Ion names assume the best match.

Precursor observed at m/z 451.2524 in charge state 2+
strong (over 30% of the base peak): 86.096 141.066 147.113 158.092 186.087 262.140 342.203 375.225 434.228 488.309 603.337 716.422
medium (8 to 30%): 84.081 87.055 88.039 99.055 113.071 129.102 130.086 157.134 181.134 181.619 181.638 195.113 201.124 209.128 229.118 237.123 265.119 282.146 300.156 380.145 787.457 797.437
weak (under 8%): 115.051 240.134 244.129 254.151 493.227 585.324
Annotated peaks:
84.08	immonium K-NH3
86.10	immonium L/I
87.06	a(1)
88.04	immonium D
129.10	y(1)-H2O
130.09	y(1)-NH3
147.11	y(1)
158.09	a(2)
186.09	b(2)
201.12	internal-LD-CO
229.12	internal-LD
244.13	y(2)-H2O
262.14	y(2)
282.15	b(3)-NH3
300.16	internal-ALD
342.20	internal-LDI
375.23	y(3)
488.31	y(4)
585.32	y(5)-H2O
603.34	y(5)
716.42	y(6)
787.46	y(7)
Rank 1: NALDILDK (confidence 99%)
Chemical formula: C39H68N10O14; Calculated monoisotopic mass: 900.4916 Da; Intensity explained: 75%; Bond coverage: 7 of 7; Order taken from the database: none

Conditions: The sample under study is from Arabidopsis thaliana. Experimental condition: genotype: DCS1 overexpression (YFP tag); treatment: immunoprecipitation bait DCS1 (YFP tag). Protease used: trypsin. How were the spectra acquired? On Orbitrap Fusion, using HCD.